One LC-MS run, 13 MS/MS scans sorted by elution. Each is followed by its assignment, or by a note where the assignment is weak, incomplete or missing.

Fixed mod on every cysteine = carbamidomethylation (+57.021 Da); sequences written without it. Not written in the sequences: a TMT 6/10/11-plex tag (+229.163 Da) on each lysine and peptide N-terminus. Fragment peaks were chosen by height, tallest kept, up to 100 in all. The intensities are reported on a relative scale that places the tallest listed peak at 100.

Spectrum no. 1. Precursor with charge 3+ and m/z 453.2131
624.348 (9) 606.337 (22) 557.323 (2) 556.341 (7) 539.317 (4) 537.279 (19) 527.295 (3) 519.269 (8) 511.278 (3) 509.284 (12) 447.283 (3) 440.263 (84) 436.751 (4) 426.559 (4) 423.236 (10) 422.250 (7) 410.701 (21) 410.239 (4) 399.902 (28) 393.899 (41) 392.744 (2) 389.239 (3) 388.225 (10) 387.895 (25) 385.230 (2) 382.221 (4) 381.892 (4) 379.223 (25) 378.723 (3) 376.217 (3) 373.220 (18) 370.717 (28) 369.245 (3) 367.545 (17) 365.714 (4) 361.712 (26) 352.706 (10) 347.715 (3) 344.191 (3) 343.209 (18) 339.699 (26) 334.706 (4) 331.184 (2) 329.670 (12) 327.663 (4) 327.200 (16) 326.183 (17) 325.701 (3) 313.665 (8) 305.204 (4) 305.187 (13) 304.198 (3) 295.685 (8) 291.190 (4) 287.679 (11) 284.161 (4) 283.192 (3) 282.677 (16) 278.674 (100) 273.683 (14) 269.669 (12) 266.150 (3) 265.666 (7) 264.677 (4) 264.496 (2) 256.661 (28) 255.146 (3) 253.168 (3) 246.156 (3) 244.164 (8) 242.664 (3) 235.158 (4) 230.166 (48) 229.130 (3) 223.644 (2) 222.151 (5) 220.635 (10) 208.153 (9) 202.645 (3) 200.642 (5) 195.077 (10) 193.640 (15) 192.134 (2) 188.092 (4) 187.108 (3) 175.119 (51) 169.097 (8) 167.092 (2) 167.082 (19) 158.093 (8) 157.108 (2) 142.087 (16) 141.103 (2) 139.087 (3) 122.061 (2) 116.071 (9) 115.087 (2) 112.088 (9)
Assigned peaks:
| m/z | ion |
|---|---|
| 112.088 | immonium R-NH3 |
| 157.108 | y1-H2O |
| 158.093 | y1-NH3 |
| 175.119 | y1 |
| 193.640 | b1^2 |
| 220.635 | y4^2 |
| 229.130 | y2-NH3 |
| 235.158 | b2-H2O^2 |
| 244.164 | b2^2 |
| 246.156 | y2 |
| 255.146 | y5-H3PO4^2 |
| 266.150 | int PPA |
| 278.674 | b3-H3PO4^2 |
| 326.183 | y3-NH3 |
| 327.200 | b4-H3PO4^2 |
| 327.663 | b3^2 |
| 343.209 | y3 |
| 410.701 | b5-H3PO4^2 |
| 422.250 | y4-H2O |
| 423.236 | y4-NH3 |
| 440.263 | y4 |
| 509.284 | y5-H3PO4 |
| 556.341 | b3-H3PO4 |
| 606.337 | y6-H3PO4 |
Best match: RTS(ph)PS(ph)PPAR - 90%; alternatively RT(ph)SPS(ph)PPAR - 10%
The fragments leave the site open.

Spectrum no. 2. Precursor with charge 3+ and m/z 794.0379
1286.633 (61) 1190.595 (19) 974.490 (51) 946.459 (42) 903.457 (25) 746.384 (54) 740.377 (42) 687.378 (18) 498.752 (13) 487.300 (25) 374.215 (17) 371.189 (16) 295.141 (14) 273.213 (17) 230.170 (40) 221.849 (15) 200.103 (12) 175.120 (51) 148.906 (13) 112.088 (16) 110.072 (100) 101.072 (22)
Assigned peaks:
| m/z | ion |
|---|---|
| 101.072 | immonium Q |
| 110.072 | immonium H |
| 112.088 | immonium R-NH3 |
| 175.120 | y1 |
| 200.103 | int QA |
| 230.170 | whole tag |
| 374.215 | y3 |
| 487.300 | y4 |
| 498.752 | b6-H3PO4^2 |
| 687.378 | y6 |
| 903.457 | y8 |
| 974.490 | y9 |
| 1286.633 | y12 |
Best match: RM(ox)S(ph)QEHPSQASEAELAQR - 90%

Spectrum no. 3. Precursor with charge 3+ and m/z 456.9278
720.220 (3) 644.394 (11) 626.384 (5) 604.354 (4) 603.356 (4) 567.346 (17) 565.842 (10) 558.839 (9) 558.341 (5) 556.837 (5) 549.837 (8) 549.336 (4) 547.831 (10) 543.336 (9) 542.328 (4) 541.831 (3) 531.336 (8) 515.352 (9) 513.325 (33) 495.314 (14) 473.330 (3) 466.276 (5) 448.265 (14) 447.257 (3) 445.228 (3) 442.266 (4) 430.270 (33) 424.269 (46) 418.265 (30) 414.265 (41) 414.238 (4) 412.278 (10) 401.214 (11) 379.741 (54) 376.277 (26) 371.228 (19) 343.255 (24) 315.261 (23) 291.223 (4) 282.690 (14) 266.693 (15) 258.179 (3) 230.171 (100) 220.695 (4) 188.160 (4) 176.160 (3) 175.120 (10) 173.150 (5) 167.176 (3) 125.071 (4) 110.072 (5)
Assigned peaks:
| m/z | ion |
|---|---|
| 230.171 | whole tag |
| 258.179 | y2-NH3^2 |
| 266.693 | y2^2 |
| 315.261 | a1 |
| 343.255 | b1 |
| 371.228 | y4-NH3^2 |
| 376.277 | y1 |
| 379.741 | y4^2 |
| 412.278 | b2-H3PO4 |
| 424.269 | precursor-H3PO4^3 |
| 448.265 | b6-H3PO4^2 |
| 513.325 | b3-H3PO4 |
| 515.352 | y2-NH3 |
| 644.394 | y3-NH3 |
Best match: IS(ph)TPERK - 90%; alternatively IST(ph)PERK - 10%
The fragments leave the site open.

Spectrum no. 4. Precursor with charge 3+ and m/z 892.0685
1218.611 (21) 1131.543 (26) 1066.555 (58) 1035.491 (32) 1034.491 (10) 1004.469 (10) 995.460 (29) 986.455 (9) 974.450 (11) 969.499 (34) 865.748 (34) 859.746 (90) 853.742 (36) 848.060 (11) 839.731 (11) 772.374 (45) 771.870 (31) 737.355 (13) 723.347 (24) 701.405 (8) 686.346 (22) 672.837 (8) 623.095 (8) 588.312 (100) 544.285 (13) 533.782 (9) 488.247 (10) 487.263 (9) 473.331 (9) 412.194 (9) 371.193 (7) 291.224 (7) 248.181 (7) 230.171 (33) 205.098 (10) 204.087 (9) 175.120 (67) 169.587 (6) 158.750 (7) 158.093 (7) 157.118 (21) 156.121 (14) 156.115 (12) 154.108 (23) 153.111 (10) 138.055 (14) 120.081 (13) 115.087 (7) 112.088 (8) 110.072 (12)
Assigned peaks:
| m/z | ion |
|---|---|
| 112.088 | immonium R-NH3 |
| 120.081 | immonium F |
| 158.093 | y1-NH3 |
| 175.120 | y1 |
| 230.171 | whole tag |
| 487.263 | y4 |
| 588.312 | y5 |
| 672.837 | b10^2 |
| 723.347 | y13-H3PO4^2 |
| 737.355 | b11^2 |
| 771.870 | b12-H3PO4^2 |
| 772.374 | b12-H3PO4^2 M+1 |
| 1034.491 | y9 |
| 1131.543 | b8 |
Best match: ERDSGLEDGRES(ph)PSFDTPSQR - 90%

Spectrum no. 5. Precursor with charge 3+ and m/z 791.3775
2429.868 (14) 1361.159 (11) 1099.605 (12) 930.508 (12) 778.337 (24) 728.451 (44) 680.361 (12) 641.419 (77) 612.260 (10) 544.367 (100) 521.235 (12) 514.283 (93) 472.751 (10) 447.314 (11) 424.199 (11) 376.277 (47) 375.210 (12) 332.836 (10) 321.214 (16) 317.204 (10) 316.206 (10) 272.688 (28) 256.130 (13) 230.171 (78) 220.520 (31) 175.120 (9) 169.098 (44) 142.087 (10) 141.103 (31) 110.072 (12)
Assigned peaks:
| m/z | ion |
|---|---|
| 141.103 | int PA-CO |
| 169.098 | int PA |
| 230.171 | whole tag |
| 256.130 | int PAS |
| 272.688 | y3^2 |
| 317.204 | b1 |
| 321.214 | y4^2 |
| 376.277 | y1 |
| 447.314 | y2 |
| 514.283 | b3-H3PO4 |
| 544.367 | y3 |
| 612.260 | b3 |
| 641.419 | y4 |
| 728.451 | y5 |
| 778.337 | b5-H3PO4 |
| 930.508 | y7 |
Best match: SS(ph)QPS(ph)PTTVPASDSPPAK - 85%

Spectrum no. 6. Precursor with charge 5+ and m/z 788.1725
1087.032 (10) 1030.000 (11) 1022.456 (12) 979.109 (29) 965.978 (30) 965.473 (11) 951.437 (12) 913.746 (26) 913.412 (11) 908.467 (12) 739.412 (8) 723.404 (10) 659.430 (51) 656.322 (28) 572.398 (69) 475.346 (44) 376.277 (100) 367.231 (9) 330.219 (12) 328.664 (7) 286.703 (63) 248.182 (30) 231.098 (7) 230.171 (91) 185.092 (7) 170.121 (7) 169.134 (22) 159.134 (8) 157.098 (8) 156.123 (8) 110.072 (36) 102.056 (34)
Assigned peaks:
| m/z | ion |
|---|---|
| 102.056 | immonium E |
| 110.072 | immonium H |
| 157.098 | int SP-CO |
| 185.092 | int SP |
| 230.171 | whole tag |
| 231.098 | int TE |
| 286.703 | y3^2 |
| 328.664 | b4^2 |
| 330.219 | y4^2 |
| 367.231 | b1 |
| 376.277 | y1 |
| 475.346 | y2 |
| 572.398 | y3 |
| 656.322 | b4 |
| 659.430 | y4 |
| 965.473 | b13^2 |
Best match: HSSDVLKEESEDDQNHS(ph)DEDNTEVSPVK - 45%; alternatively HSSDVLKEESEDDQNHSDEDNT(ph)EVSPVK - 30%; alternatively HSSDVLKEES(ph)EDDQNHSDEDNTEVSPVK - 10%
The fragments leave the site open.

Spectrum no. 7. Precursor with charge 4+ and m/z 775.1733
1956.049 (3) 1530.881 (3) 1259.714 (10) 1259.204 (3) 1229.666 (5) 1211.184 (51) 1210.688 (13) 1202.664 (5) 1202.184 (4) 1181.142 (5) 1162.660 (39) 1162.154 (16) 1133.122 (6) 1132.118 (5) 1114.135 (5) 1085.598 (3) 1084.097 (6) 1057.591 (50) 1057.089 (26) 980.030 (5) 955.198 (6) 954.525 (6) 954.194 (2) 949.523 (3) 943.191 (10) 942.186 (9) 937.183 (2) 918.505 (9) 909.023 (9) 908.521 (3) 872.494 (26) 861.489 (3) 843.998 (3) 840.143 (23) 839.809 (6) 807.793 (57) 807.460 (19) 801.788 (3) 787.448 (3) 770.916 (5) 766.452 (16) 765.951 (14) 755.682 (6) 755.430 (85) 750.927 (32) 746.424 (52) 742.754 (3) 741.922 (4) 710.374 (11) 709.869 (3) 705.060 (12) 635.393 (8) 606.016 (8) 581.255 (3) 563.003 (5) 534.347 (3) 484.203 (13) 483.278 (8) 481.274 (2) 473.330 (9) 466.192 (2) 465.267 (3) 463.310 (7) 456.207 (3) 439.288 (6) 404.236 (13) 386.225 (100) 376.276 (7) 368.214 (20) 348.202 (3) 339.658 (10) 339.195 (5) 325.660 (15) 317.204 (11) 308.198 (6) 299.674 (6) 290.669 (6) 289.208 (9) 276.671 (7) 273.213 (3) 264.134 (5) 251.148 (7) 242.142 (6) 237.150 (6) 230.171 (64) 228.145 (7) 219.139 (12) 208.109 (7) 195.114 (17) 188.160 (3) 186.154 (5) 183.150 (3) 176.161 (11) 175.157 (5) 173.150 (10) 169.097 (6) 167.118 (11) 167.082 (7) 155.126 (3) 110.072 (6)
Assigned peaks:
| m/z | ion |
|---|---|
| 230.171 | whole tag |
| 289.208 | a1 |
| 308.198 | int PPL |
| 317.204 | b1 |
| 376.276 | y1 |
| 386.225 | b2-H3PO4 |
| 456.207 | a2 |
| 463.310 | y2 |
| 466.192 | b2-H2O |
| 483.278 | b3-H3PO4 |
| 484.203 | b2 |
| 534.347 | y3 |
| 563.003 | y12^3 |
| 581.255 | b3 |
| 606.016 | y13^3 |
| 635.393 | y4 |
| 705.060 | y16^3 |
| 742.754 | y17^3 |
| 746.424 | y5-H2O |
| 765.951 | y11^2 |
| 766.452 | y11^2 M+1 |
| 770.916 | precursor-NH3^4 |
| 807.460 | y19^3 |
| 839.809 | y20^3 |
| 843.998 | y12^2 |
| 861.489 | y6 |
| 908.521 | y13^2 |
| 918.505 | y7 |
| 1057.089 | y16^2 |
| 1057.591 | y16^2 M+1 |
| 1162.154 | y18^2 |
| 1162.660 | y18^2 M+1 |
| 1202.184 | y19-NH3^2 |
| 1210.688 | y19^2 |
| 1259.204 | y20^2 |
| 1530.881 | y11 |
Best match: SS(ph)PPPPLPAEERPGTKGPETASK - 98%

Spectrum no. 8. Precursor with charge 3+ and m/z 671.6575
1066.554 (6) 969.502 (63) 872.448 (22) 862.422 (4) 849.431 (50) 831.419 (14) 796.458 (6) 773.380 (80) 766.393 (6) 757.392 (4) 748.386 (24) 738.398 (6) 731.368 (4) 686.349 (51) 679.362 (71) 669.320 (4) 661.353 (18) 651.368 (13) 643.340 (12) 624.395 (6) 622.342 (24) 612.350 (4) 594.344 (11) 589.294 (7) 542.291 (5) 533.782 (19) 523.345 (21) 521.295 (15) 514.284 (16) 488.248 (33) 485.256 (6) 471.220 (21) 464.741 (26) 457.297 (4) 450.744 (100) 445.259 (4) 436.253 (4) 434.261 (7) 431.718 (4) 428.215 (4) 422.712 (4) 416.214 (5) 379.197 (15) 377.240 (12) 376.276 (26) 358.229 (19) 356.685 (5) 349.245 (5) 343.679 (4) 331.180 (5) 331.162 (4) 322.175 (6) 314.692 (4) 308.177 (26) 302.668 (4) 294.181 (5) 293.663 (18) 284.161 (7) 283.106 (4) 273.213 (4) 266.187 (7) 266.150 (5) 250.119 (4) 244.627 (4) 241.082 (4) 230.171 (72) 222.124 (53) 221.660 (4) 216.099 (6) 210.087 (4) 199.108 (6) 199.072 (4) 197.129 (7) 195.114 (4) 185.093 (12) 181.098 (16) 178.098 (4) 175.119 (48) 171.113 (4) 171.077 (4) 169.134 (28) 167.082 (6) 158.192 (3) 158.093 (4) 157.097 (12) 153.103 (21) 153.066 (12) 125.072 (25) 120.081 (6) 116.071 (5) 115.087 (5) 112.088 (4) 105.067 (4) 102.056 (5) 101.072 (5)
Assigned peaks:
| m/z | ion |
|---|---|
| 102.056 | immonium E |
| 112.088 | immonium R-NH3 |
| 120.081 | immonium F |
| 157.097 | int SP-CO |
| 158.093 | y1-NH3 |
| 167.082 | int SP-H2O |
| 169.134 | int PV-CO |
| 171.113 | int PT-CO |
| 175.119 | y1 |
| 181.098 | int PT-H2O |
| 185.093 | int SP |
| 195.114 | int PP |
| 197.129 | int PV |
| 199.108 | int PT |
| 230.171 | whole tag |
| 244.627 | y4^2 |
| 266.150 | int PVS-H2O |
| 284.161 | int PVS |
| 294.181 | int PPV |
| 343.679 | y6^2 |
| 349.245 | a1 |
| 377.240 | b1 |
| 428.215 | y8-NH3^2 |
| 434.261 | b2 |
| 471.220 | y4-NH3 |
| 485.256 | y9^2 |
| 488.248 | y4 |
| 521.295 | b3 |
| 533.782 | y10^2 |
| 589.294 | y5 |
| 594.344 | a4 |
| 622.342 | b4 |
| 651.368 | a5 |
| 661.353 | b5-H2O |
| 669.320 | y6-NH3 |
| 679.362 | b5 |
| 686.349 | y6 |
| 738.398 | a6 |
| 748.386 | b6-H2O |
| 766.393 | b6 |
| 773.380 | y7 |
| 849.431 | b7-H3PO4 |
| 872.448 | y8 |
| 969.502 | y9 |
| 1066.554 | y10 |
Best match: FGSTGST(ph)PPVSPTPSER - 95%

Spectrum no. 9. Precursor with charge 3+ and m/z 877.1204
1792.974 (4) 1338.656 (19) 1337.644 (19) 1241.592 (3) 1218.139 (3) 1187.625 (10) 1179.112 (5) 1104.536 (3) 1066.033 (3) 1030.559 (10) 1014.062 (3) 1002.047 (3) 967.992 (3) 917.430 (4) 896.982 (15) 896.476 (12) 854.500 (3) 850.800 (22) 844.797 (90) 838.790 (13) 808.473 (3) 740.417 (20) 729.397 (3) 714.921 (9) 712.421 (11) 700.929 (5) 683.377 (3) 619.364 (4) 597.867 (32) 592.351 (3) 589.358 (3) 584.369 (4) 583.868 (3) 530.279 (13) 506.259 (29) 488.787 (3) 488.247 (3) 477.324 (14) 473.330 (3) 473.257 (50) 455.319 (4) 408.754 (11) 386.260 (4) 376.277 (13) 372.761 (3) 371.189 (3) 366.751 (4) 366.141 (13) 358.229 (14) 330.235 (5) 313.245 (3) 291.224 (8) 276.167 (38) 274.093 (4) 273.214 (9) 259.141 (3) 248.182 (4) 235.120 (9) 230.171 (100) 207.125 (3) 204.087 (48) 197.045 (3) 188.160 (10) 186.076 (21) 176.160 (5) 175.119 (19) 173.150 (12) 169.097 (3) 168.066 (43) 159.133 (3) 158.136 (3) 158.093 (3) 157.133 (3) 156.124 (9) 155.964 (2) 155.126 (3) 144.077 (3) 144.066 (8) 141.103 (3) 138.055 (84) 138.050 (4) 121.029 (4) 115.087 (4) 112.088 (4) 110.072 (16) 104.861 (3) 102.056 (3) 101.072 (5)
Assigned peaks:
| m/z | ion |
|---|---|
| 101.072 | immonium Q |
| 102.056 | immonium E |
| 110.072 | immonium H |
| 112.088 | immonium R-NH3 |
| 158.093 | y1-NH3 |
| 175.119 | y1 |
| 230.171 | whole tag |
| 259.141 | y2-NH3 |
| 276.167 | y2 |
| 330.235 | a1 |
| 358.229 | b1 |
| 473.257 | b2 |
| 488.247 | y4-H2O |
| 506.259 | y4 |
| 530.279 | b3 |
| 589.358 | b7-NH3^2 |
| 597.867 | b7^2 |
| 712.421 | a5 |
| 714.921 | b9^2 |
| 740.417 | b5 |
| 896.476 | y14-H3PO4^2 |
| 896.982 | y14-H3PO4^2 M+1 |
| 917.430 | y8-H3PO4 |
| 1337.644 | y12-H3PO4 |
| 1338.656 | y12-H3PO4 M+1 |
Best match: QDGPLPKPHSVS(ph)LNDTETR - 80%; alternatively QDGPLPKPHS(ph)VSLNDTETR - 15%
The fragments leave the site open.

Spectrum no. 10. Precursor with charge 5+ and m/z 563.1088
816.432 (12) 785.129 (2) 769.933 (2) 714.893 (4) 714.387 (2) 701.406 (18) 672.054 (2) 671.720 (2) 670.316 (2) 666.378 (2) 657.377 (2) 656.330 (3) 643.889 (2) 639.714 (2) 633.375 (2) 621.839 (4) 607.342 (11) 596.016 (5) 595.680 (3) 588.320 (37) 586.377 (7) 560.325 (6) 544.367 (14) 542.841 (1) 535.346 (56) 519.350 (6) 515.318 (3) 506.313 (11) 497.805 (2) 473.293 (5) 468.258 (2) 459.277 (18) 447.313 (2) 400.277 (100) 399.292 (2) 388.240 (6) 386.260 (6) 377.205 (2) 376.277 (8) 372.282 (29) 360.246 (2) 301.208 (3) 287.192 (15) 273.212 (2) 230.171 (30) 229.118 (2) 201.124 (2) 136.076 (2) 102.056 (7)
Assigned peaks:
| m/z | ion |
|---|---|
| 102.056 | immonium E |
| 230.171 | whole tag |
| 273.212 | a1 |
| 301.208 | b1 |
| 360.246 | a2 |
| 376.277 | y1 |
| 388.240 | b2 |
| 447.313 | y2 |
| 459.277 | b3 |
| 506.313 | y7-H3PO4^2 |
| 544.367 | y3 |
| 560.325 | a4 |
| 586.377 | int DIK |
| 588.320 | b4 |
| 607.342 | y9-H3PO4^2 |
| 643.889 | b8^2 |
| 656.330 | y9^2 |
| 701.406 | b5 |
| 714.387 | y11-H3PO4^2 |
| 816.432 | b6 |
Best match: ASAELDIKDVSDERLS(ph)PAK - 90%; alternatively ASAELDIKDVS(ph)DERLSPAK - 10%
The fragments leave the site open.

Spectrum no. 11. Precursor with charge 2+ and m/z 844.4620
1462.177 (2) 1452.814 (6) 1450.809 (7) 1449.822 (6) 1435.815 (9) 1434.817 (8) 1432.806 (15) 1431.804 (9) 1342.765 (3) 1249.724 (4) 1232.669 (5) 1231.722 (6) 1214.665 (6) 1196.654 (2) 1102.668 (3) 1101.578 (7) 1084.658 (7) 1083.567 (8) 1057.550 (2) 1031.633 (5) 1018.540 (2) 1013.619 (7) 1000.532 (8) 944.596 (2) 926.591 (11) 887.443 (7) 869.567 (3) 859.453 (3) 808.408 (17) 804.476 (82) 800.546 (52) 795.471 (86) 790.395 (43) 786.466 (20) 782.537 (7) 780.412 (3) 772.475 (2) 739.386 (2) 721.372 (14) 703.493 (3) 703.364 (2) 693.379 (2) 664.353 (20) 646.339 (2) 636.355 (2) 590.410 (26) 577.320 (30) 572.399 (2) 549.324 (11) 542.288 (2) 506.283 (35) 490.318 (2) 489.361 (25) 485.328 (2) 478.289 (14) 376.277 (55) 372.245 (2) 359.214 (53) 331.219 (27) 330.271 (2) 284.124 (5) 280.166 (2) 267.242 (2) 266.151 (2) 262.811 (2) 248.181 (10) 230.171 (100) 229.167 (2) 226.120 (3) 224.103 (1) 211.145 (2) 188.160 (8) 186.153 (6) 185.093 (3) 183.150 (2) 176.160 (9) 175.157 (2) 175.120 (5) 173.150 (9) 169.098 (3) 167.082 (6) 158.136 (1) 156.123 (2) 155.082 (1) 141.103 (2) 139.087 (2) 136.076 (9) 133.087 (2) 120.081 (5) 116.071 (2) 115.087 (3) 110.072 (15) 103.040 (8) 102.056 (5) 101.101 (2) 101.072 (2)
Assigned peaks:
| m/z | ion |
|---|---|
| 102.056 | immonium E |
| 120.081 | immonium F |
| 183.150 | int PL-CO |
| 211.145 | int PL |
| 230.171 | whole tag |
| 331.219 | a1 |
| 359.214 | b1 |
| 376.277 | y1 |
| 478.289 | a2 |
| 489.361 | y2 |
| 506.283 | b2 |
| 549.324 | a3 |
| 572.399 | y3-H2O |
| 577.320 | b3 |
| 590.410 | y3 |
| 636.355 | a4 |
| 646.339 | b4-H2O |
| 664.353 | b4 |
| 693.379 | a5 |
| 703.364 | b5-H2O |
| 703.493 | y4 |
| 721.372 | b5 |
| 782.537 | y5-H2O |
| 790.395 | b6-H3PO4 |
| 795.471 | precursor-H3PO4^2 |
| 800.546 | y5 |
| 869.567 | y6-H3PO4 |
| 887.443 | b7-H3PO4 |
| 926.591 | y7-H3PO4 |
| 1000.532 | b8-H3PO4 |
| 1013.619 | y8-H3PO4 |
| 1084.658 | y9-H3PO4 |
| 1101.578 | b9-H3PO4 |
| 1214.665 | b10-H3PO4 |
| 1231.722 | y10-H3PO4 |
Best match: EFASGS(ph)PLTLK - 99%

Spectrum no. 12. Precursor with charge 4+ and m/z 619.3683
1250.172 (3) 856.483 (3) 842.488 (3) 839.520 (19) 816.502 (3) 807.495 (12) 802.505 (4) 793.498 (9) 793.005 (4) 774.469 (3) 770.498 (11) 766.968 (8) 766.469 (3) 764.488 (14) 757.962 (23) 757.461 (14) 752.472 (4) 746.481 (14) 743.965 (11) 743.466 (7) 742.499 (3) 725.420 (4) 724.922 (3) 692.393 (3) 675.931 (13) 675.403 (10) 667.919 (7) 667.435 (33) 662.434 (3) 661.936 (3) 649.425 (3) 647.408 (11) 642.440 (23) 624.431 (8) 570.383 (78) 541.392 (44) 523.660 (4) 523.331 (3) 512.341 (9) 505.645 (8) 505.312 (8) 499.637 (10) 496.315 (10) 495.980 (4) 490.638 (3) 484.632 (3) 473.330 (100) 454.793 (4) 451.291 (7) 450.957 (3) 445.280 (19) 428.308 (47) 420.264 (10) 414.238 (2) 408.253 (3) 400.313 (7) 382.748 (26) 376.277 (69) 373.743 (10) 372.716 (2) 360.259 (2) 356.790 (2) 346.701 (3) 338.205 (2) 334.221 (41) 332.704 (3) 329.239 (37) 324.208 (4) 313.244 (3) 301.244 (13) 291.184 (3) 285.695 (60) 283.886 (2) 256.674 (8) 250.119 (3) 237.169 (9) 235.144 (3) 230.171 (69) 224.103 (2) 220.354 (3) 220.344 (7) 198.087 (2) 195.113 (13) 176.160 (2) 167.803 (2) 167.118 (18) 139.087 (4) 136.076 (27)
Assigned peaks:
| m/z | ion |
|---|---|
| 136.076 | immonium Y |
| 167.118 | int PP-CO |
| 195.113 | int PP |
| 230.171 | whole tag |
| 237.169 | y2^2 |
| 285.695 | y3^2 |
| 301.244 | a1 |
| 329.239 | b1 |
| 334.221 | y4^2 |
| 376.277 | y1 |
| 382.748 | y5^2 |
| 400.313 | a2 |
| 428.308 | b2 |
| 473.330 | y2 |
| 512.341 | int PGK |
| 541.392 | b3 |
| 570.383 | y3 |
| 624.431 | b4-H2O |
| 642.440 | b4 |
| 649.425 | y4-H2O |
| 667.435 | y4 |
| 675.403 | int PGKY |
| 675.931 | b9-H3PO4^2 |
| 724.922 | b9^2 |
| 725.420 | b9^2 M+1 |
| 742.499 | a5 |
| 757.461 | b10-H3PO4^2 |
| 757.962 | b10-H3PO4^2 M+1 |
| 764.488 | y5 |
| 770.498 | b5 |
| 774.469 | int PGKYV |
| 839.520 | b6-H3PO4 |
Best match: VVITQS(ph)PGKYVPPPPK - 99%

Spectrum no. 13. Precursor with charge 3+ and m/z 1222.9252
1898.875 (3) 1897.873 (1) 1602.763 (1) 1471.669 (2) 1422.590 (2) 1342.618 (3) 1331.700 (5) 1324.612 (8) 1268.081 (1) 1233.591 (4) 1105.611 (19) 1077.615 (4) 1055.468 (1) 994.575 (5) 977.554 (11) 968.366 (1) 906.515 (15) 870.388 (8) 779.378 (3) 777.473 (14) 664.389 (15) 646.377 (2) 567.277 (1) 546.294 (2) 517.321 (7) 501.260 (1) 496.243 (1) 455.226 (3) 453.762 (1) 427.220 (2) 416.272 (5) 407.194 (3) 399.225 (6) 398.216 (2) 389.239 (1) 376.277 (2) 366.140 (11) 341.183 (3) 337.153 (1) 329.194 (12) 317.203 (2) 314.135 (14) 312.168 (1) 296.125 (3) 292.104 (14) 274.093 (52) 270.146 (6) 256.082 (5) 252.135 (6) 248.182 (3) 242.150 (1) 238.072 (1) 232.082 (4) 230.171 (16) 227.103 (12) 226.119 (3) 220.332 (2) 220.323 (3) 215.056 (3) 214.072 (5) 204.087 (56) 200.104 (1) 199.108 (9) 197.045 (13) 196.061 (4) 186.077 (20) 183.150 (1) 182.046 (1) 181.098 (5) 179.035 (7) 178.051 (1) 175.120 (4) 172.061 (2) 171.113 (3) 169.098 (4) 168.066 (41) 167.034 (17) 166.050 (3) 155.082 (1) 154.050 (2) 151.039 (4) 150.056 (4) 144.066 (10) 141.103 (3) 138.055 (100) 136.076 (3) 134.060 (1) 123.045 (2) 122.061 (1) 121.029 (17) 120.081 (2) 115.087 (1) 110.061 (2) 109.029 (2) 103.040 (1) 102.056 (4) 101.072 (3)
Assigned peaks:
| m/z | ion |
|---|---|
| 101.072 | immonium Q |
| 102.056 | immonium E |
| 120.081 | immonium F |
| 175.120 | y1 |
| 230.171 | whole tag |
| 312.168 | y3-NH3 |
| 317.203 | b1 |
| 329.194 | y3 |
| 398.216 | y4-H3PO4 |
| 416.272 | b2 |
| 517.321 | b3 |
| 646.377 | b4-H2O |
| 664.389 | b4 |
| 777.473 | b5 |
| 870.388 | y8-H3PO4 |
| 906.515 | b6 |
| 968.366 | y8 |
| 977.554 | b7 |
| 1055.468 | y10-H3PO4 |
| 1077.615 | a8 |
| 1105.611 | b8 |
| 1324.612 | y13-H3PO4 |
| 1331.700 | b10 |
| 1422.590 | y13 |
| 1471.669 | y14-H3PO4 |
Best match: SVTFIEAQPEPTAAPTDIFPATGQPQSCS(ph)PGR - 95%; alternatively SVTFIEAQPEPTAAPTDIFPATGQPQS(ph)CSPGR - 5%
The fragments leave the site open.

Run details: The sample is from Mus musculus. Experimental condition: method: TMT labelled, phosphopeptide enrichment, LC-MS/MS. The proteins had been digested by trypsin. Fragmentation method: HCD.